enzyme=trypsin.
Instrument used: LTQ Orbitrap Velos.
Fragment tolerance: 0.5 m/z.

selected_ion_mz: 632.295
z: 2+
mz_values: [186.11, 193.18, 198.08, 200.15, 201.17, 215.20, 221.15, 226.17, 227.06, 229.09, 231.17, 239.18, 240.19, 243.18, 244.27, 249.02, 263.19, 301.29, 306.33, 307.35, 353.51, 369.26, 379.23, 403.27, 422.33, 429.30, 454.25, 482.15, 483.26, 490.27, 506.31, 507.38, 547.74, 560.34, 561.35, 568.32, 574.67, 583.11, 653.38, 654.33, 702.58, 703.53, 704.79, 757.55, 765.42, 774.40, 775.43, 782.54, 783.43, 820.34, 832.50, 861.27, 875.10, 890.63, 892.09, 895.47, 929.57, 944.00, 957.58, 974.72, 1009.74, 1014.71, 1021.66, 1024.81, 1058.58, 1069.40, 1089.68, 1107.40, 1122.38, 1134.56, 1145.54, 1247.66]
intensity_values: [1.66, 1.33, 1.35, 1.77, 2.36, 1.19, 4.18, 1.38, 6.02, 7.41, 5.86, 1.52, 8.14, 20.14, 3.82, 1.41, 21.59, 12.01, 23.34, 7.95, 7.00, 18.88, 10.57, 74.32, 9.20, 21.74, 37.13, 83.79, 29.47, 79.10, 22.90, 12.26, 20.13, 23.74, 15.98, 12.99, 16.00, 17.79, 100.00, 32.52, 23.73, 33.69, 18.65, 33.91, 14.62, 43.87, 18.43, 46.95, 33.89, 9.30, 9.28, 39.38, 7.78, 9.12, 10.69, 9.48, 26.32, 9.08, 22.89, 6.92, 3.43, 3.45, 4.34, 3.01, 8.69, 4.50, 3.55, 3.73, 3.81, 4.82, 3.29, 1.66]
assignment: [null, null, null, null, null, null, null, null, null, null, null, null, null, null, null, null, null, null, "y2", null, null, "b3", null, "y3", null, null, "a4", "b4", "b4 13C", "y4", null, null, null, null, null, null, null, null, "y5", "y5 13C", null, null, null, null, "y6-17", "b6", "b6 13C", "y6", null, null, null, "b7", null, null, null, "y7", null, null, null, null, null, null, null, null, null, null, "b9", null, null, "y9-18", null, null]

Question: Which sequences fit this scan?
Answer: (-17.03)-QAWLEYSPMR - secure, 99%

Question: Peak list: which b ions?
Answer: b3, b4, b6, b7 and b9.

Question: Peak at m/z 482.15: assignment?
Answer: The annotation at m/z 482.15 is b4, which stands for the first 4 residues (QAWL), charge 1+.